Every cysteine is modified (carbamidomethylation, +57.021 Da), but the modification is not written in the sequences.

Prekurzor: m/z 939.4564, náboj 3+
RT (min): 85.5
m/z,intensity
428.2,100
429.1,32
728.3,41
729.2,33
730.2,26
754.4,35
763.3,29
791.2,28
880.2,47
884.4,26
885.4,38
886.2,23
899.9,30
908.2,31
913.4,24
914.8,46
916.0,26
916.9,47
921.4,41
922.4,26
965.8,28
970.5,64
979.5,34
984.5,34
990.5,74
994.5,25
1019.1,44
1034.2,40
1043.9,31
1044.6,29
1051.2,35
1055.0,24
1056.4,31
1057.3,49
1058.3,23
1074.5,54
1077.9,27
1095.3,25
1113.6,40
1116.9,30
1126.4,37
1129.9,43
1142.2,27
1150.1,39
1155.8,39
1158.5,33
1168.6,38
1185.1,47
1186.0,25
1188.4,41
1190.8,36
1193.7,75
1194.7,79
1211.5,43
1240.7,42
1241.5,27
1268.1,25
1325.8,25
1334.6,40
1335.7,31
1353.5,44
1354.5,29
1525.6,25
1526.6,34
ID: ATTRCLEGTAPPAMAQSDAEALAGALDK - fairly confident, 90%
Theoretical neutral mass: 2815.3480 Da; Precursor neutral mass: 2815.347 Da; Order taken from the database: A1-L6, E7-T9, A10-P11, P12-A19, E20-K28
Matched peaks: 965.8: b19++ | 990.5: b9 | 1057.3: y22++ | 1158.5: b11

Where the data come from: Digestion protease: trypsin. Method used for fragmentation: CID. Fragment tolerance: 0.5 m/z.